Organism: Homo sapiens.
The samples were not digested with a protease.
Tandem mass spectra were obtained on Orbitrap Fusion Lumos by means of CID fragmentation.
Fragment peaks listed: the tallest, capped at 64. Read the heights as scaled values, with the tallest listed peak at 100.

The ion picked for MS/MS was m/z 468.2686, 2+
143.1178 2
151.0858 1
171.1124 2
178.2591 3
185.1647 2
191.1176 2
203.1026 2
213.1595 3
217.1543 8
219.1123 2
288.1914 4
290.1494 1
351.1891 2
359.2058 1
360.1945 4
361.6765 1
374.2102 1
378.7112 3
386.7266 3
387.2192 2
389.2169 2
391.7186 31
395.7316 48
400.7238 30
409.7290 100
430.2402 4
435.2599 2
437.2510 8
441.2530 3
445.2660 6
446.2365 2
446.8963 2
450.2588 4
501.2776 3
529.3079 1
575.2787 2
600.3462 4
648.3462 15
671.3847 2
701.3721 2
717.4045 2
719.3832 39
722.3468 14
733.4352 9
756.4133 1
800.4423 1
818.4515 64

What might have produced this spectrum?
TTARAFAVV
Probability: 99%

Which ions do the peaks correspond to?
int AV-CO 143.1178
int AV 171.1124
int AF-CO 191.1176
b2 203.1026
y2 217.1543
int AF 219.1123
y3 288.1914
int AFA 290.1494
b7-H2O++ 351.1891
b7++ 360.1945
int AFAV 389.2169
b8-H2O++ 400.7238
b8++ 409.7290
b4 430.2402
y4 435.2599
b5 501.2776
b6 648.3462
b7-H2O 701.3721
b7 719.3832
y7 733.4352
b8-H2O 800.4423
b8 818.4515

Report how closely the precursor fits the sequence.
The deviation from the calculated m/z of 468.2691 is -1.0 ppm.

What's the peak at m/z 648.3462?
m/z 648.3462 is due to b6, that is, the first 6 residues (TTARAF), charge 1+.

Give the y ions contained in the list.
y2, y3, y4 and y7.